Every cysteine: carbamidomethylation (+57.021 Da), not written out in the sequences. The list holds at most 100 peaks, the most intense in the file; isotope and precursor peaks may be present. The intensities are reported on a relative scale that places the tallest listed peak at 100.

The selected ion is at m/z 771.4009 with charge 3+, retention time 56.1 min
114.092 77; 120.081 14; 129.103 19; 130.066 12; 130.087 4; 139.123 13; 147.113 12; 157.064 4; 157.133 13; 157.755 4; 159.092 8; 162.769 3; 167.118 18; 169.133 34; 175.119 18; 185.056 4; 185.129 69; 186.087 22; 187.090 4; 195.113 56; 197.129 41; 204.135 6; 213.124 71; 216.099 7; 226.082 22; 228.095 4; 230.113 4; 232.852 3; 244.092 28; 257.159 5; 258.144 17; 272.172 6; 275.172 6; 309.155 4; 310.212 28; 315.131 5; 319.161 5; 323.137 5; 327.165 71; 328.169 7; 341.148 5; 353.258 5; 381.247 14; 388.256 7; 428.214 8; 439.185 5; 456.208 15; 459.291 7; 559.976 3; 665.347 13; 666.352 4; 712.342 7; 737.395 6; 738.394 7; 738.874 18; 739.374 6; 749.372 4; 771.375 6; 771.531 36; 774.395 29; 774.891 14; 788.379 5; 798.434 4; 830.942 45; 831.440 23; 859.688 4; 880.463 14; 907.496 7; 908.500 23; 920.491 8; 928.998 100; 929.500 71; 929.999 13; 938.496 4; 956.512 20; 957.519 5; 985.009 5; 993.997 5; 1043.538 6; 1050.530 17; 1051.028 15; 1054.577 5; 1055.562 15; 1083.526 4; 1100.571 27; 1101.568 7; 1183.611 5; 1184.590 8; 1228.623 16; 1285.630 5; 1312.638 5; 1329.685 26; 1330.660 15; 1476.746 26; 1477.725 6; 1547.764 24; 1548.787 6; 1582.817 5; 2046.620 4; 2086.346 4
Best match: [+42.0106]-VANEPVLAFTQGSPERDALQK (70%)
Annotated peaks:
  928.998 y17²⁺
  114.092 a1
  327.165 b3
  929.500 y17²⁺ isotope
  213.124 b2
  185.129 a2
  195.113 b2-H2O
  830.942 y15²⁺
  197.129 internal-PV
  169.133 internal-PV-CO
  774.395 y14²⁺
  244.092 internal-NE
  310.212 internal-PVL
  1100.571 y10
  1329.685 y12
  1476.746 y13
  1547.764 y14
  831.440 y15²⁺ isotope
  186.087 internal-AN
  226.082 internal-NE-H2O
  956.512 y8
  129.103 y1-H2O
  738.874 y13²⁺
  1050.530 y19²⁺
  258.144 y2-NH3
  1228.623 y11
  456.208 b4
  1051.028 y19²⁺ isotope
  774.891 y14²⁺ isotope
  381.247 internal-PVLA
  880.463 y16²⁺
  120.081 F immonium
  665.347 y12²⁺
  929.999 y17²⁺ 2nd isotope
  147.113 y1
  428.214 a4
  920.491 y17-NH3²⁺
  1101.568 y10 isotope
  328.169 b3 isotope
  388.256 y3
  459.291 y4
  216.099 internal-NE-CO
  275.172 y2
  1043.538 y9
  739.374 y13²⁺ isotope
  257.159 y2-H2O
  439.185 b4-NH3
  315.131 internal-ANE
  1312.638 y12-NH3
  985.009 y18-NH3²⁺
  957.519 y8 isotope
  130.087 y1-NH3
  309.155 b3-H2O
  938.496 y8-H2O
  1083.526 b20²⁺
  230.113 internal-TQ
  187.090 internal-AN isotope

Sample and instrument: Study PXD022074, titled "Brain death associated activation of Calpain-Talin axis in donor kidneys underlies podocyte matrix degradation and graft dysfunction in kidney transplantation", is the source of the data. Sample species: Homo sapiens. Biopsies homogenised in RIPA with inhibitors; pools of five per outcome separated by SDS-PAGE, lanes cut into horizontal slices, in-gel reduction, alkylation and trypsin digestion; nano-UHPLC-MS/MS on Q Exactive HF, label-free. Sample conditions: run type: fraction series; material: kidney cortex biopsy, pooled; fraction: gel slice 12. Enzyme used for proteolysis: trypsin. Run on Q Exactive HF.